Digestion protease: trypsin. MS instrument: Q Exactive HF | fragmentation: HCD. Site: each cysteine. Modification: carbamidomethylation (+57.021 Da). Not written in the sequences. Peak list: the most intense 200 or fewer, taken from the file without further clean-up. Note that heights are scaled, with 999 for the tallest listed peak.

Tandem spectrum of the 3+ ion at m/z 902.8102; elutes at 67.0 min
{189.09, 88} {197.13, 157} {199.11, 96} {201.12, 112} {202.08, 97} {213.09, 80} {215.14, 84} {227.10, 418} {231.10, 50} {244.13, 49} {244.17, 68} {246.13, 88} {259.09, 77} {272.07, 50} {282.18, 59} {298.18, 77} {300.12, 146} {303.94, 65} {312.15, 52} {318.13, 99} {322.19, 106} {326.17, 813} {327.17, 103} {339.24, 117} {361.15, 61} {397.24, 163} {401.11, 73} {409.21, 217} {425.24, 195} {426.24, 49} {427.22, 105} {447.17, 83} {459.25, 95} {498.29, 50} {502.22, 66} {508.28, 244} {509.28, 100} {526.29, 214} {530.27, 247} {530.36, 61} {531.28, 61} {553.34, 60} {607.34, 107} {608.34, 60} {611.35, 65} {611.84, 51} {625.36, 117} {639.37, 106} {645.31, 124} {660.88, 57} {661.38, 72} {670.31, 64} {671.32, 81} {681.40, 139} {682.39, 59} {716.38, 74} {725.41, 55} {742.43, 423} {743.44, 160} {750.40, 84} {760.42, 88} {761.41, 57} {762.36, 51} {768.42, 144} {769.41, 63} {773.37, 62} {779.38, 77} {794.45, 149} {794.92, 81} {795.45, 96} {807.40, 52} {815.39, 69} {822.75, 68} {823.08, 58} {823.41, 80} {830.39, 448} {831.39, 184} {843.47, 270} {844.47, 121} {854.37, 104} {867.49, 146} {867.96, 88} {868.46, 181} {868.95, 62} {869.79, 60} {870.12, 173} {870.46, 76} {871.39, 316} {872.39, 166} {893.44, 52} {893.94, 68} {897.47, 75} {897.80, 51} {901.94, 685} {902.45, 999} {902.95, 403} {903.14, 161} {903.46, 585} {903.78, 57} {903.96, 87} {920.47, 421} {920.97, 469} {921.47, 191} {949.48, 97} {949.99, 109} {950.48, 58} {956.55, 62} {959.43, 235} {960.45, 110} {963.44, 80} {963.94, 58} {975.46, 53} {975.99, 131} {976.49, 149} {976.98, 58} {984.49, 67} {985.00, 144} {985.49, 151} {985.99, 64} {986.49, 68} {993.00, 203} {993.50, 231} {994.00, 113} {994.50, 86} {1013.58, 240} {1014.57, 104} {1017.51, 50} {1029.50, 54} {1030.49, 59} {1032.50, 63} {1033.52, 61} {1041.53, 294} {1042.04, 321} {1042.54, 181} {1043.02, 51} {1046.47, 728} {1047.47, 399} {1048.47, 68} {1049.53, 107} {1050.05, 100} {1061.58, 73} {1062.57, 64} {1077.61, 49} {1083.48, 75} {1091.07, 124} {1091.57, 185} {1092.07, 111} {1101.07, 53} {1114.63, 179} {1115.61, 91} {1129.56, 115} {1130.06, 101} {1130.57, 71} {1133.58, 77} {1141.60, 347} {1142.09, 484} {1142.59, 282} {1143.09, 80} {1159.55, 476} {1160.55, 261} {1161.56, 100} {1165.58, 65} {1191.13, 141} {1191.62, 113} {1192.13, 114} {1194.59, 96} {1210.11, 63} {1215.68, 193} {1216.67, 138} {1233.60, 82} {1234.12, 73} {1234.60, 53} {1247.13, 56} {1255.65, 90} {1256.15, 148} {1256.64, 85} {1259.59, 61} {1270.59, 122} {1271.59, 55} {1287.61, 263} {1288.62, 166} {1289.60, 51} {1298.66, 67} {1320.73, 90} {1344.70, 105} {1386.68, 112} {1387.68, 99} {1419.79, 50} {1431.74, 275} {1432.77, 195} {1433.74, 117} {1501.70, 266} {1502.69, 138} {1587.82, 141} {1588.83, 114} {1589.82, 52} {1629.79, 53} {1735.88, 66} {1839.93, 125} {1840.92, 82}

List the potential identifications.
VPEVTVLEPLKDVQLSEGQDAHFR (confidence 99%)

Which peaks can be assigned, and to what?
322.19: y2+, 459.25: y3+, 645.31: y5+, 773.37: y6+, 830.39: y7+, 959.43: y8+, 1046.47: y9+, 1159.55: y10+, 1287.61: y11+, 1386.68: y12+, 1501.70: y13+, 1629.79: y14+, 815.39: y14++, 1839.93: y16+, 920.47: y16++, 985.00: y17++, 1041.53: y18++, 1091.07: y19++, 1141.60: y20++, 1191.13: y21++, 1255.65: y22++, 197.13: b2+, 326.17: b3+, 425.24: b4+, 526.29: b5+, 625.36: b6+, 867.49: b8+, 1077.61: b10+, 1320.73: b12+, 660.88: b12++, 1419.79: b13+, 1270.59: y11-NH3+, 975.99: y17-H2O++, 1247.13: y22-NH3++, 508.28: b5-H2O+, 607.34: b6-H2O+, 298.18: a3+, 397.24: a4+, 498.29: a5+, 199.11: int(PE-CO), 201.12: int(VT), 227.10: int(PE), 244.13: int(KD), 339.24: int(PLK), 427.22: int(PEVT), 553.34: int(PLKDV), 639.37: int(PEVTVL), 681.40: int(PLKDVQ), 327.17: b3+ isotope, 426.24: b4+ isotope, 661.38: b12++ isotope, 831.39: y7+ isotope, 920.97: y16++ isotope, 976.49: y17-H2O++ isotope, 976.98: y17-H2O++ 2nd isotope, 1042.04: y18++ isotope, 1042.54: y18++ 2nd isotope, 1047.47: y9+ isotope, 1048.47: y9+ 2nd isotope, 1091.57: y19++ isotope, 1092.07: y19++ 2nd isotope, 1160.55: y10+ isotope, 1161.56: y10+ 2nd isotope, 1191.62: y21++ isotope, 1192.13: y21++ 2nd isotope, 1256.15: y22++ isotope, 1256.64: y22++ 2nd isotope, 1271.59: y11-NH3+ isotope, 1288.62: y11+ isotope, 1387.68: y12+ isotope, 1502.69: y13+ isotope, 1840.92: y16+ isotope
Likely interfering peptide: STEECLSYFGVSETTGLTPDQVKR, 3+, precursor 902.10. Ions: 189.09: b2+, 318.13: b3+, 447.17: b4+, 843.47: y7+, 956.55: y8+, 1013.58: y9+, 1114.63: y10+, 1431.74: y13+